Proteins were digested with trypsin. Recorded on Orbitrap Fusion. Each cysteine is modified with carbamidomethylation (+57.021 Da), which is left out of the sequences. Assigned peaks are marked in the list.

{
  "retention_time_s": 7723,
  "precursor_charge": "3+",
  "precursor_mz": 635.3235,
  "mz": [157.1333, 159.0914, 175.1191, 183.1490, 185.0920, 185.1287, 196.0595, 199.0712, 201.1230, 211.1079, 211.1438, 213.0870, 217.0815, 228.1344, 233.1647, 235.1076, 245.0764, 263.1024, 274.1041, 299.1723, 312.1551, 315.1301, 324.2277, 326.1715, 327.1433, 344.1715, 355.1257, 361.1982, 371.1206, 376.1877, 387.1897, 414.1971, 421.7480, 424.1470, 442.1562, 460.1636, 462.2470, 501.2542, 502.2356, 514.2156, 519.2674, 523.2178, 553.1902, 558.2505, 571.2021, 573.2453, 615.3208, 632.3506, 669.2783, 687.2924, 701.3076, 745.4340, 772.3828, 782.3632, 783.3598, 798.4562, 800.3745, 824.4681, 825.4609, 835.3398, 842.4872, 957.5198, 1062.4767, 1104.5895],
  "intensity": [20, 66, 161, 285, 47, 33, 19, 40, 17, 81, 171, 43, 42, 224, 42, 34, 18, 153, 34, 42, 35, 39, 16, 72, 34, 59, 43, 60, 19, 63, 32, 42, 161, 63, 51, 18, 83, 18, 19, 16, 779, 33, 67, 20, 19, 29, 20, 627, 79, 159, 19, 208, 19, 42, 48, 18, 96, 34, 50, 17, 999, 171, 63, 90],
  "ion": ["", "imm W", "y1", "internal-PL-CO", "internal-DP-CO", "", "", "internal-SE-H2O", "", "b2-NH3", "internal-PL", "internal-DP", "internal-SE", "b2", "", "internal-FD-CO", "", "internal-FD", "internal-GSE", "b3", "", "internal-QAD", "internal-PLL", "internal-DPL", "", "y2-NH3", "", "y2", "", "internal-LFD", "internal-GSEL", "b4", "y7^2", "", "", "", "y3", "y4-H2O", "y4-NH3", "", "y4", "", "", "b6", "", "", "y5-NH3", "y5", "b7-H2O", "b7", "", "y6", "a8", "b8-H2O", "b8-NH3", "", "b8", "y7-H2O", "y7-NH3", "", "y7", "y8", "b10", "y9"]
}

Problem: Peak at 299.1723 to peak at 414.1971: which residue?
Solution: The distance between the peaks is 115.0248, which fits the residue mass of aspartate (D), 115.0269.

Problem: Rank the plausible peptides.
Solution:
1. VQADGSELFDPLLGTWR, probability 99%